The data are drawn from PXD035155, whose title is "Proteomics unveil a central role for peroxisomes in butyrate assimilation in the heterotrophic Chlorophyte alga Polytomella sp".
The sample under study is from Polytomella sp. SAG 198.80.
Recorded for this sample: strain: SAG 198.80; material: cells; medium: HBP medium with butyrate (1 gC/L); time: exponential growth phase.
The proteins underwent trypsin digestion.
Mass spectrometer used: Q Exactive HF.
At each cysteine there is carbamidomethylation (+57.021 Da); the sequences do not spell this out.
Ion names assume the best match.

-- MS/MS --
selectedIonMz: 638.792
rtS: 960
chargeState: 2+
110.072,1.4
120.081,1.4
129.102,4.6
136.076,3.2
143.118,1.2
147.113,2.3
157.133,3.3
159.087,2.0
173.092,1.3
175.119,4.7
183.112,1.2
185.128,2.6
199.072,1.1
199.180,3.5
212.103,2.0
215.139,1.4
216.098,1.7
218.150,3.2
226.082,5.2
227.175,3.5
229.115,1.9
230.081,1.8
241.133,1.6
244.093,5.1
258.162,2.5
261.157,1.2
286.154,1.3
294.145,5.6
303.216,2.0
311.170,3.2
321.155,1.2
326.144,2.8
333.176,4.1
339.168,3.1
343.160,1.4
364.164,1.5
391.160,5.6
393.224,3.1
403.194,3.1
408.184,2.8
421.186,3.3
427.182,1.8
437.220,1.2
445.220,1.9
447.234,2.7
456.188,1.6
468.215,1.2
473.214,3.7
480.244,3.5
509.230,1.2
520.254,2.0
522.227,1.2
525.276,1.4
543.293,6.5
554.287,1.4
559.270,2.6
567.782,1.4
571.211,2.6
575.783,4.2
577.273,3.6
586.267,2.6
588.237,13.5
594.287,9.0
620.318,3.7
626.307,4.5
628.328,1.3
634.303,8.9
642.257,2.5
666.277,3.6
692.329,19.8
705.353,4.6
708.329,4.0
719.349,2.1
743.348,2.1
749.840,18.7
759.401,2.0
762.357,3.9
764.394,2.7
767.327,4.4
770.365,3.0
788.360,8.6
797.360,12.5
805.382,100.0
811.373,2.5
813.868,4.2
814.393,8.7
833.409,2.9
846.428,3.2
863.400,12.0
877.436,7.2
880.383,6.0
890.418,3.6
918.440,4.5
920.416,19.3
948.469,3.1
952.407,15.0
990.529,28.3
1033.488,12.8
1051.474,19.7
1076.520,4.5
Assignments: 147.113 (y1 +K), 218.150 (y2 +A), 333.176 (y3 +D), 480.244 (y4 +F), 594.287 (y5 +N), 708.329 (y6 +N), 805.382 (y7 +P), 403.194 (y7(2+)), 920.416 (y8 +D), 1033.488 (y9 +L), 244.093 (b2 +EN), 129.102 (y1-H2O), 788.360 (y7-NH3), 226.082 (b2-H2O), 339.168 (b3-H2O), 666.277 (b6-NH3), 216.098 (a2), 326.144 (internal-PNN), 343.160 (internal-NLD), 473.214 (internal-PNNF), 588.237 (internal-PNNFD), 120.081 (imm. F)
Proposed sequence: ENLDPNNFDAK
Certainty: high
Formula: C54H81N15O21
Backbone bonds with an ion: 9 of 10
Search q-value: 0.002
Termini: one end was not made by the enzyme